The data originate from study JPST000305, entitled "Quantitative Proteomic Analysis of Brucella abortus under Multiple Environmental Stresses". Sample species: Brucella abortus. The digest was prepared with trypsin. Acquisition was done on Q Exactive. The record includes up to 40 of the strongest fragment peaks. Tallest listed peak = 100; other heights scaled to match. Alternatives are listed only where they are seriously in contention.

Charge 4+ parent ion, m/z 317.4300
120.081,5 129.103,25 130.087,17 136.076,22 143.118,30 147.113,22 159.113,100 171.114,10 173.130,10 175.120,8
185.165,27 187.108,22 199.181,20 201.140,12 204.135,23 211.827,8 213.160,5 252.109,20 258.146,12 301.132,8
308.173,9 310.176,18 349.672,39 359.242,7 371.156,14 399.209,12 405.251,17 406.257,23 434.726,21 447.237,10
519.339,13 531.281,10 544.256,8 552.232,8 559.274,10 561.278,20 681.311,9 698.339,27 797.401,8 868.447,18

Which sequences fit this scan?
1) VLSVAVHNHYK [secure, 99%]

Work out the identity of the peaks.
[(129.103, "y1-H2O"), (130.087, "y1-NH3"), (136.076, "immonium Y"), (147.113, "y1"), (185.165, "a2"), (213.160, "b2"), (258.146, "internal SVA"), (308.173, "internal AVH"), (310.176, "y2"), (349.672, "y5^2+"), (399.209, "y6^2+"), (434.726, "y7^2+"), (447.237, "y3"), (544.256, "y4-NH3"), (552.232, "internal HNHY"), (561.278, "y4"), (681.311, "y5-NH3"), (698.339, "y5"), (797.401, "y6"), (868.447, "y7")]